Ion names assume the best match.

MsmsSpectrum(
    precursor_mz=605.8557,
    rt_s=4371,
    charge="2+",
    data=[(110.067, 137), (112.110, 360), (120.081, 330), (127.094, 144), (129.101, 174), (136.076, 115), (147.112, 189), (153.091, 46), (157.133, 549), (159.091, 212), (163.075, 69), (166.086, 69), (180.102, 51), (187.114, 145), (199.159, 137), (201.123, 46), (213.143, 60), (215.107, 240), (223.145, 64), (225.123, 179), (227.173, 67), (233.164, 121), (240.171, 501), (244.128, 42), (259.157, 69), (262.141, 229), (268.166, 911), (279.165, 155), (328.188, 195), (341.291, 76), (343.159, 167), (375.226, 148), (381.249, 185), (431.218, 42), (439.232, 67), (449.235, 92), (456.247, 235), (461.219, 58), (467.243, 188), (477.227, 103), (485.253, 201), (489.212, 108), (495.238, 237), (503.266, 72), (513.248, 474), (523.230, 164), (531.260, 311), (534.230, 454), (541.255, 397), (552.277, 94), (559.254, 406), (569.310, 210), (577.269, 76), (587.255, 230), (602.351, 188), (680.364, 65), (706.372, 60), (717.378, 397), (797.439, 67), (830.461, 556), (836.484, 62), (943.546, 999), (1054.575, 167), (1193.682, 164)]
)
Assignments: [(147.112, "y1 +K"), (262.141, "y2 +D"), (375.226, "y3 +L"), (602.351, "y5 +NL"), (717.378, "y6 +D"), (830.461, "y7 +I"), (943.546, "y8 +L"), (268.166, "b2 +[Delta:H(2)C(2)]-IQ"), (381.249, "b3 +L"), (836.484, "b7"), (129.101, "y1-H2O"), (244.128, "y2-H2O"), (1054.575, "y9-NH3"), (706.372, "b6-NH3"), (112.110, "a1"), (240.171, "a2"), (343.159, "int. IDN"), (456.247, "int. LIDN")]
Match: [Delta:H(2)C(2)]-IQLIDNLLDK - 85%
Bonds covered: 7 of 9; Residues whose order the peaks leave open: I1-Q2, N6-L7

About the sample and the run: The protein sample was treated with trypsin for digestion.